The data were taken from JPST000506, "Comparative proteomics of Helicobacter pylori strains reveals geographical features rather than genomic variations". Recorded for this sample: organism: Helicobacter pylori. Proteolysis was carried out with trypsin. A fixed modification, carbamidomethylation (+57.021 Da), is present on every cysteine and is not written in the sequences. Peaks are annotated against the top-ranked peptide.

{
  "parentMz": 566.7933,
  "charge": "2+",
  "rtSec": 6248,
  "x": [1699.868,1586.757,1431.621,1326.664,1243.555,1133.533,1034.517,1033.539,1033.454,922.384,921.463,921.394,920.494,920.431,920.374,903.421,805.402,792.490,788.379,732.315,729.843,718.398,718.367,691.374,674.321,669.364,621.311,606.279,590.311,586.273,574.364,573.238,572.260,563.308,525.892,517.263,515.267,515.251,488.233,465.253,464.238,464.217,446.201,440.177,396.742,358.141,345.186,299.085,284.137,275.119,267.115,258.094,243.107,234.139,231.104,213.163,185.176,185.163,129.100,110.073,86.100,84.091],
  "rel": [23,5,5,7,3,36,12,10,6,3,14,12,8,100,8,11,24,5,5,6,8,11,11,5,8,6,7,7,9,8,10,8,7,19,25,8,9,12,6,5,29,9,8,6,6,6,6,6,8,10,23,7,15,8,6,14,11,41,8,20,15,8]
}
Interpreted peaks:
234.139  y2 +SK
464.238  y4 +TE
563.308  y5 +V
691.374  y6 +Q
805.402  y7 +N
920.431  y8 +D
1033.539  y9 +L
517.263  y9++
213.163  b2 +VL
669.364  b6
345.186  y3-H2O
674.321  y6-NH3
788.379  y7-NH3
903.421  y8-NH3
185.163  a2
358.141  internal DNQ
86.100  immonium L/I
Candidate sequences: {"VLDNQVTESK": "secure, 99%"}
PTMs: none | Formula: C47H81N13O19 | Theoretical neutral mass: 1131.5772 Da | Error: -4.5 ppm | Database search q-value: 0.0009 | Observed mass: 1131.572 Da | Stretches of unproven order: T7-E8, S9-K10